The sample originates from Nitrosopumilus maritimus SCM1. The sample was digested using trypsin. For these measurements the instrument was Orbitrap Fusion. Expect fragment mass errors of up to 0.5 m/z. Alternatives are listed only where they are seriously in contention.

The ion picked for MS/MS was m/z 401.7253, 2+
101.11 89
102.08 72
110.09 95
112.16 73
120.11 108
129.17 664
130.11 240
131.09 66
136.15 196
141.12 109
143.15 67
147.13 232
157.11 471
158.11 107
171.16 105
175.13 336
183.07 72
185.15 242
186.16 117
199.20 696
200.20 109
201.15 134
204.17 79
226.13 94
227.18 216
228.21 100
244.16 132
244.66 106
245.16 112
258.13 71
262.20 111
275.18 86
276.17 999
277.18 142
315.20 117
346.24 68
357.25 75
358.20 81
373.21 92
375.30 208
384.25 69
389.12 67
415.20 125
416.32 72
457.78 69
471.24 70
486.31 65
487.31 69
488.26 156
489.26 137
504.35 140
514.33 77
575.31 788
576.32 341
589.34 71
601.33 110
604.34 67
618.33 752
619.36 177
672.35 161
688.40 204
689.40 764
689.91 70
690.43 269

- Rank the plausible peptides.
  IANELSR (almost certain)

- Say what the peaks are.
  [(175.13, "y1"), (262.20, "y2"), (375.30, "y3"), (504.35, "y4"), (618.33, "y5"), (689.40, "y6"), (185.15, "b2"), (357.25, "y3-18"), (358.20, "y3-17"), (486.31, "y4-18"), (487.31, "y4-17"), (601.33, "y5-17"), (672.35, "y6-17"), (157.11, "a2"), (619.36, "y5 isotope")]

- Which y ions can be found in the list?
  y1, y2, y3, y4, y5 and y6.

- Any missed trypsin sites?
  Missed sites: 0.

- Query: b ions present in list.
  b2.